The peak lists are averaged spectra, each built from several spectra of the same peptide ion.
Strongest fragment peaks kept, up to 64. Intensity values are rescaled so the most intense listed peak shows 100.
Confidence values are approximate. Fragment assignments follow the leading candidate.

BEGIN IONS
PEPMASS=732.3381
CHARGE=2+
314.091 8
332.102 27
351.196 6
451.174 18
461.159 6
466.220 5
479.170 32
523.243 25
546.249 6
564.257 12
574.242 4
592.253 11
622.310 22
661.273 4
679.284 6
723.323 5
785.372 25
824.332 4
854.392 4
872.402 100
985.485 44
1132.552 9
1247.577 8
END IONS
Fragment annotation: 314.091 = b3-H2O, 332.102 = b3, 351.196 = y3, 451.174 = a4, 461.159 = b4-H2O, 466.220 = y4, 479.170 = b4, 523.243 = y5, 564.257 = a5, 574.242 = b5-H2O, 592.253 = b5, 622.310 = y6, 661.273 = b6-H2O, 679.284 = b6, 723.323 = precursor-H2O++, 785.372 = y7, 824.332 = b7-H2O, 854.392 = y8-H2O, 872.402 = y8, 985.485 = y9, 1132.552 = y10, 1247.577 = y11
Putative peptide: N(+0.98)TDFISYVGDGFK (confident, 99%)
Mods: deamidation on N1 | Chemical formula: C67H94N14O23 | Monoisotopic mass: 1462.6616 Da

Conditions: The sample material stems from Zea mays. The technique used to fragment the peptides was CID.